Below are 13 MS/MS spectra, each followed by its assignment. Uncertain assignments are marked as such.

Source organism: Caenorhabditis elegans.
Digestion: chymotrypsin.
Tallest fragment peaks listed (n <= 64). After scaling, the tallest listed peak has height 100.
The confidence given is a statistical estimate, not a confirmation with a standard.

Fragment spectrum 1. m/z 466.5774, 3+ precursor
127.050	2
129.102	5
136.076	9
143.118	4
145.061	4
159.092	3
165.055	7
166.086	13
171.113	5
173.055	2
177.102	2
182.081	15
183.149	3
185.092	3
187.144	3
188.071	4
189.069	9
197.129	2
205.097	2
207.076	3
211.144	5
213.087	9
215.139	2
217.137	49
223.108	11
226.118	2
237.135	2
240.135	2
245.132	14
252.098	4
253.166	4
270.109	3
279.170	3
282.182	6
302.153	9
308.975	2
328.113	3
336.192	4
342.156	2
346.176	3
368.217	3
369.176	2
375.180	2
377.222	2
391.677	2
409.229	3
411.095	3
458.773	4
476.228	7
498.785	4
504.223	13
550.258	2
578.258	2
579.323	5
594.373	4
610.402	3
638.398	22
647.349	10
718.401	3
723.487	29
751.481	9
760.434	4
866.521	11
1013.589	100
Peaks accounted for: 145.061 -> a2, 166.086 -> y1, 173.055 -> b2, 252.098 -> b3-H2O, 270.109 -> b3, 279.170 -> y2, 409.229 -> y10+++, 458.773 -> y7++, 498.785 -> y8-NH3++, 579.323 -> internal-PDPRL, 647.349 -> y5, 760.434 -> y6, 1013.589 -> y8
ID: DGPDPRLPDRLF (prob. 0.99)

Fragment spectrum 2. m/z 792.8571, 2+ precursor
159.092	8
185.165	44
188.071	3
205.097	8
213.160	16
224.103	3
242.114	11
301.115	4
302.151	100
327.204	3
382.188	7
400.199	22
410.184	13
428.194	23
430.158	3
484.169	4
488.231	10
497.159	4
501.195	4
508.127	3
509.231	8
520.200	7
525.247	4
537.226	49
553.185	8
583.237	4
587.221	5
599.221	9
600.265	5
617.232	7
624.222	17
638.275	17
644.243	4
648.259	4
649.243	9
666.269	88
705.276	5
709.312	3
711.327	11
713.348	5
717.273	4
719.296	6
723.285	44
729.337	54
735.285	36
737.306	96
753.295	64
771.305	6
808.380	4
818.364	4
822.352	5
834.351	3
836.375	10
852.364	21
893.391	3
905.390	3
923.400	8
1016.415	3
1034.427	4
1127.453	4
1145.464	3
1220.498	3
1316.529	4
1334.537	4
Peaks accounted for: none
ID: no confident match

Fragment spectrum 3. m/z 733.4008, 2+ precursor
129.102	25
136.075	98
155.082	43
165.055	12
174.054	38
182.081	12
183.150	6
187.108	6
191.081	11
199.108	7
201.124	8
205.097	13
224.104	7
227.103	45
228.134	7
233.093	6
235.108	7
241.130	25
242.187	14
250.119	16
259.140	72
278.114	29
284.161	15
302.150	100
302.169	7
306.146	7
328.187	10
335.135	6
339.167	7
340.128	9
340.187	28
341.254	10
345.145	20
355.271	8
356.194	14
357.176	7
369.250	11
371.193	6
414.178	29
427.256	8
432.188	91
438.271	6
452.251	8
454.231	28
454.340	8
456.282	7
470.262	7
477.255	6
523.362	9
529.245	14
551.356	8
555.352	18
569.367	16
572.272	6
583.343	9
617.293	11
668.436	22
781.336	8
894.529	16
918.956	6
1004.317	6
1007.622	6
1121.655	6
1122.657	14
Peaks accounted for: none
ID: none found

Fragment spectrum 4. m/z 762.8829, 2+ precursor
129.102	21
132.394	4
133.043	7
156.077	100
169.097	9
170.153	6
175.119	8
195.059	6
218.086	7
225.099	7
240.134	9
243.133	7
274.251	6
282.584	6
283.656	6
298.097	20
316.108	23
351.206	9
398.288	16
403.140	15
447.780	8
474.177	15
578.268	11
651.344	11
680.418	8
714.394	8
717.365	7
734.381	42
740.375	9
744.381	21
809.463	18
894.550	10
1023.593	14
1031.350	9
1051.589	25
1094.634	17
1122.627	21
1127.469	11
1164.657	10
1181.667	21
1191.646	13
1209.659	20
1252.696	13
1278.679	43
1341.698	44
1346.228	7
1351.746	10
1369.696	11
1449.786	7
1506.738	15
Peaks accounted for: none
ID: unidentified

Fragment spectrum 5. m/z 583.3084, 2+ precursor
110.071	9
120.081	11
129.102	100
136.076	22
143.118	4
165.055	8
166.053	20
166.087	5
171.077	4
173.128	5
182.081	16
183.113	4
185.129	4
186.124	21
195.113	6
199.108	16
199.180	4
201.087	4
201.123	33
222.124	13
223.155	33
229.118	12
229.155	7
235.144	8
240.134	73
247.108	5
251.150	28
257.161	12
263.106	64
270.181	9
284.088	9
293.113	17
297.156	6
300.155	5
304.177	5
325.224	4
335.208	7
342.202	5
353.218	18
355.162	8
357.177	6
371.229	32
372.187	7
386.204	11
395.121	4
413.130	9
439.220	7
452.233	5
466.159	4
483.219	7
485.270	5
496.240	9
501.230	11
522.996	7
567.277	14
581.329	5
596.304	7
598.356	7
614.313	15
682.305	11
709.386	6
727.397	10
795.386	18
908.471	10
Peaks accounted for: 136.076 -> Imm-Y, 182.081 -> y1, 240.134 -> b2-H2O, 257.161 -> internal-AGK, 293.113 -> y2-H2O, 300.155 -> internal-LDA, 342.202 -> internal-ILD, 353.218 -> b3-H2O, 357.177 -> internal-LDAG, 371.229 -> b3, 372.187 -> internal-DAGK, 386.204 -> internal-AGKE, 439.220 -> y3, 496.240 -> y4, 567.277 -> y5, 581.329 -> b5-H2O, 682.305 -> y6, 709.386 -> b7-H2O, 727.397 -> b7, 795.386 -> y7, 908.471 -> y8
ID: EKILDAGKEY (prob. 0.99)

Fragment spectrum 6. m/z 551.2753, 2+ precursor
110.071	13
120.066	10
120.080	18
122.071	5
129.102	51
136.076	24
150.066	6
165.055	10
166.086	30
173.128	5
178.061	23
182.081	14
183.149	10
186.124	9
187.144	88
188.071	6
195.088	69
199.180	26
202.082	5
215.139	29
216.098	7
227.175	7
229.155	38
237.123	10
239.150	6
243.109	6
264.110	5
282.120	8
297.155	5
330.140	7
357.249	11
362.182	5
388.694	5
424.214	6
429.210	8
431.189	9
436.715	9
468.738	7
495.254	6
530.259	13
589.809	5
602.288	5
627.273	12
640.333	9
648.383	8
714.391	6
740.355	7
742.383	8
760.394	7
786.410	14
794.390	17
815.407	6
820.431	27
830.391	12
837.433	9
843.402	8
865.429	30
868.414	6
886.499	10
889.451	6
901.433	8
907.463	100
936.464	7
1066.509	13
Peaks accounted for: none
ID: no confident match

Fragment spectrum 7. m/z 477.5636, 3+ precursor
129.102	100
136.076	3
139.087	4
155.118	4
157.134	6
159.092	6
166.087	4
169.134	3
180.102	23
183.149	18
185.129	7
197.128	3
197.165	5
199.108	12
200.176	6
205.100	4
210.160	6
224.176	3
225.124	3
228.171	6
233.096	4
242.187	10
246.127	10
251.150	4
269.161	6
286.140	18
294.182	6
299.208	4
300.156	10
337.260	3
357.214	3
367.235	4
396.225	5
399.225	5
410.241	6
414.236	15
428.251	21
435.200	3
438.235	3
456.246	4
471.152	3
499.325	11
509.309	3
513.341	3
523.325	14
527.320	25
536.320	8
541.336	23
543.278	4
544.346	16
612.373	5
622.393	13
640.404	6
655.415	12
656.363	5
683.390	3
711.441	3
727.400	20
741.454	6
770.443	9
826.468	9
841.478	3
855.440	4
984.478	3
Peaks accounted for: 159.092 -> Imm-W, 166.087 -> y1, 197.128 -> b2-CH4SO, 294.182 -> y2, 536.320 -> y5, 683.390 -> y6, 855.440 -> y8, 984.478 -> y9
ID: LM[Oxidation]WEGDFGGKKF (prob. 0.90); else KVEGLEAC[Carbamidomethyl]IGMSH (prob. 0.05)
Another sequence also explains some of the peaks.

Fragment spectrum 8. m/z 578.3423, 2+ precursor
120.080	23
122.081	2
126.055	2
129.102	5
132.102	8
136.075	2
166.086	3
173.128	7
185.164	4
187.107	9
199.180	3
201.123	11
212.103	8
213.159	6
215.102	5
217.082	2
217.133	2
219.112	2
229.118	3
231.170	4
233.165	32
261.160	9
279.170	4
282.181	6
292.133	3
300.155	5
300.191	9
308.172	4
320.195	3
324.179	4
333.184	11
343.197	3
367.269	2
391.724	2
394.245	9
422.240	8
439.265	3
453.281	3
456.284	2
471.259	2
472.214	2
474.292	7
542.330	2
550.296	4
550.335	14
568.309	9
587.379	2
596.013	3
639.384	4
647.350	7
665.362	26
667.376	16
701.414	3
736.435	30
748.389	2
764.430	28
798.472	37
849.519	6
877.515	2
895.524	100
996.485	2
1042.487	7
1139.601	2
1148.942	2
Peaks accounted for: 120.080 -> Imm-F, 132.102 -> y1, 187.107 -> internal-DV-CO, 212.103 -> internal-PN, 213.159 -> y2-H2O, 215.102 -> internal-DV, 231.170 -> y2, 233.165 -> a2, 261.160 -> b2, 343.197 -> internal-KDV, 422.240 -> internal-PPNI, 439.265 -> y8-H2O++, 453.281 -> internal-PNIK, 456.284 -> y4-H2O, 471.259 -> internal-NIKD, 474.292 -> y4, 550.335 -> internal-PPNIK, 568.309 -> internal-PNIKD, 587.379 -> y5, 665.362 -> b6-NH3, 667.376 -> internal-PNIKDV, 701.414 -> y6, 798.472 -> y7, 877.515 -> y8-H2O, 895.524 -> y8
ID: IFPPNIKDVL (prob. 0.99)

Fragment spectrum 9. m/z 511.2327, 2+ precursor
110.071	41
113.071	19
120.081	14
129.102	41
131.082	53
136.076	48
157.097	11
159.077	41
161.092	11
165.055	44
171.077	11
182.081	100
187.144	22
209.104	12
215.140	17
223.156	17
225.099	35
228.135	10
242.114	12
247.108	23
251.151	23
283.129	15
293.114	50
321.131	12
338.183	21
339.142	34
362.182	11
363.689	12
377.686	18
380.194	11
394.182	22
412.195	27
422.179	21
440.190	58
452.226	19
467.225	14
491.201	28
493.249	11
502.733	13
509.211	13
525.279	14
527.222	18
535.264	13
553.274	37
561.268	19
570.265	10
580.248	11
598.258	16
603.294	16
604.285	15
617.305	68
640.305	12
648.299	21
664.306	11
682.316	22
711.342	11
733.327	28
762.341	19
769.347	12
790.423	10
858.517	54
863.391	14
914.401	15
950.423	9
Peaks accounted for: 110.071 -> Imm-H, 131.082 -> a2, 136.076 -> Imm-Y, 159.077 -> b2, 182.081 -> y1, 242.114 -> b3-H2O, 293.114 -> y2-H2O, 321.131 -> internal-NSH-H2O, 338.183 -> internal-SHI, 339.142 -> internal-NSH, 362.182 -> internal-HIE-H2O, 380.194 -> internal-HIE, 440.190 -> internal-TNSH, 452.226 -> internal-NSHI, 467.225 -> internal-SHIE, 561.268 -> y4, 570.265 -> a6, 580.248 -> b6-H2O, 598.258 -> b6, 648.299 -> y5, 711.342 -> b7, 762.341 -> y6, 863.391 -> y7, 950.423 -> y8
ID: ASTNSHIEY (prob. 0.99)

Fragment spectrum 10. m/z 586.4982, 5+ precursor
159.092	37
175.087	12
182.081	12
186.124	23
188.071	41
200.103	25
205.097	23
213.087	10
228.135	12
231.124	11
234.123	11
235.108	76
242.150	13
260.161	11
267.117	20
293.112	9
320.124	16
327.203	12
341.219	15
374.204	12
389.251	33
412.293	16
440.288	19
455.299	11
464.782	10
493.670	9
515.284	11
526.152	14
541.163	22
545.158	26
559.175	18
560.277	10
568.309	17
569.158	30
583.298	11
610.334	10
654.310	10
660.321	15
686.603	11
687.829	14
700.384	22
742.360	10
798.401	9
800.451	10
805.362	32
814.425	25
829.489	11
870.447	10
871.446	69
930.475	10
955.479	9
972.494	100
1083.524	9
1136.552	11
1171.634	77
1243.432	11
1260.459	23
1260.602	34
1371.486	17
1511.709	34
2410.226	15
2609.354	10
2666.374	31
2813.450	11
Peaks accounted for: 159.092 -> Imm-W, 205.097 -> y1, 235.108 -> a2, 320.124 -> b3, 687.829 -> y11++, 700.384 -> b12-H2O++, 742.360 -> y18+++, 870.447 -> b22+++, 1260.602 -> y10, 1511.709 -> y12, 2410.226 -> b20, 2609.354 -> b22, 2666.374 -> y22, 2813.450 -> y23
ID: DFGKKKEVEEVKHNPRPDFEKADW (prob. 0.90)

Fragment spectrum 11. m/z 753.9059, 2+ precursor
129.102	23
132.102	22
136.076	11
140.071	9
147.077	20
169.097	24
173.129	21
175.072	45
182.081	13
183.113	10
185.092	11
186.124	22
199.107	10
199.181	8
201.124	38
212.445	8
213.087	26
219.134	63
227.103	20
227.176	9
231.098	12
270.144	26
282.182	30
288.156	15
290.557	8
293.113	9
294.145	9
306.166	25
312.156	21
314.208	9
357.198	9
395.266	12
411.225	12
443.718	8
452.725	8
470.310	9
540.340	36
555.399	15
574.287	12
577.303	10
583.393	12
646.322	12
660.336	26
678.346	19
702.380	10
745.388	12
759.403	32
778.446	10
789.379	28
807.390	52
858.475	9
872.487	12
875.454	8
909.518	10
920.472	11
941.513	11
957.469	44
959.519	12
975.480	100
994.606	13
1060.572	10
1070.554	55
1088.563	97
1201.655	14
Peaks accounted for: 132.102 -> y1, 136.076 -> Imm-Y, 147.077 -> internal-SS-CO, 169.097 -> internal-PA, 175.072 -> internal-SS, 186.124 -> internal-GK, 199.107 -> internal-EP-CO, 199.181 -> internal-LI-CO, 201.124 -> y2-H2O, 213.087 -> b2-H2O, 219.134 -> y2, 227.103 -> internal-EP, 227.176 -> internal-LI, 231.098 -> b2, 282.182 -> internal-PAL, 288.156 -> y3-H2O, 293.113 -> internal-YE, 306.166 -> y3, 312.156 -> b3-H2O, 314.208 -> internal-LIS, 395.266 -> internal-PALI, 411.225 -> internal-EPAL, 443.718 -> b8-H2O++, 452.725 -> b8++, 660.336 -> b6-H2O, 678.346 -> b6, 745.388 -> parent-NH3++, 789.379 -> b7-H2O, 807.390 -> b7, 957.469 -> b9-H2O, 975.480 -> b9, 1060.572 -> a10, 1070.554 -> b10-H2O, 1088.563 -> b10, 1201.655 -> b11
ID: ETVGKYEPALISSL (prob. 0.99)

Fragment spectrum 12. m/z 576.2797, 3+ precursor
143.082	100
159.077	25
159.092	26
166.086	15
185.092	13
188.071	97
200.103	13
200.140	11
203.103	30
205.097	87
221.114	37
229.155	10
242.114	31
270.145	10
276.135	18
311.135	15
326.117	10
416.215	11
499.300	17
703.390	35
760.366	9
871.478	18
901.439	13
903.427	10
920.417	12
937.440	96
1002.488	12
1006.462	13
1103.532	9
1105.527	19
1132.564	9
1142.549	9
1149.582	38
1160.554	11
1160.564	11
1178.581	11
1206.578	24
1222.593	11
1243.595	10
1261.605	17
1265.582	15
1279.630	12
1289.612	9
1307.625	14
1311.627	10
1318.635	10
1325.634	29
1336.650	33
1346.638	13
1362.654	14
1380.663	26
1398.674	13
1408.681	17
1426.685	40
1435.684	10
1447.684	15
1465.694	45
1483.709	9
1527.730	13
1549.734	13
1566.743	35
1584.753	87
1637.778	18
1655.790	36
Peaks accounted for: none
ID: unassigned

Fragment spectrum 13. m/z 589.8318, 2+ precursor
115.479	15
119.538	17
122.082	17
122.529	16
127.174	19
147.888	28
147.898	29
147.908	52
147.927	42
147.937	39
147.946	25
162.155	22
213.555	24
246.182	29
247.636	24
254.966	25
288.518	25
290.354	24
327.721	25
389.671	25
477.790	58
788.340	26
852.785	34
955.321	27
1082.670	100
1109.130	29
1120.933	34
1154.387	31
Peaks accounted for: none
ID: no confident match